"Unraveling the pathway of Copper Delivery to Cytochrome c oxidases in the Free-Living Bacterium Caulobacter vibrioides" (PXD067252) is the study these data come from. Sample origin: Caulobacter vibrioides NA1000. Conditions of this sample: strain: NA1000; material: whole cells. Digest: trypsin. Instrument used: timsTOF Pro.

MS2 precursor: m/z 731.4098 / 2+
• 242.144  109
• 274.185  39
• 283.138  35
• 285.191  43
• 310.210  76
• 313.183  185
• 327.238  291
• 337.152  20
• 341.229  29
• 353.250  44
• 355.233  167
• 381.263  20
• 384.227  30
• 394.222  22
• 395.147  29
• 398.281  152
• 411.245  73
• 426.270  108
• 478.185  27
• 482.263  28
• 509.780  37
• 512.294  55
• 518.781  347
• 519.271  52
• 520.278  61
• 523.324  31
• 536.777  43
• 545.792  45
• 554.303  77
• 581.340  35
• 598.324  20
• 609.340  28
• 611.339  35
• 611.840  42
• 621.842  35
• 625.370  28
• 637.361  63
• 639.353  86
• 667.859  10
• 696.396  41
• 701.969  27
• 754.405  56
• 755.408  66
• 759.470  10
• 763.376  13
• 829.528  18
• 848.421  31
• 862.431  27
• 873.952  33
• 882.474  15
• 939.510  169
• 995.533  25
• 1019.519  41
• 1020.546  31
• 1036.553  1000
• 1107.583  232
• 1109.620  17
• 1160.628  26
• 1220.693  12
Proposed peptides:
1. ALGLAPGQEITHVR	99%
Mods: none | Chemical formula: C64H108N20O19 | Calculated monoisotopic mass: 1460.8100 Da | Precursor error: -3.4 ppm | Bond coverage: 10 of 13 | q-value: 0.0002 | Protein match: Arginine N-succinyltransferase, beta chain (CCNA_00617, A0A0H3C7E0) | Species: Caulobacter vibrioides
Labelled peaks: 274.185 = y2; 411.245 = y3; 512.294 = y4; 625.370 = y5; 882.474 = y7; 939.510 = y8; 1036.553 = y9; 518.781 = y9 2+; 1107.583 = y10; 554.303 = y10 2+; 1220.693 = y11; 639.353 = y12 2+; 355.233 = b4; 426.270 = b5; 523.324 = b6; 394.222 = y3-NH3; 1019.519 = y9-NH3; 509.780 = y9-H2O 2+; 545.792 = y10-NH3 2+; 327.238 = a4; 283.138 = internal PGQ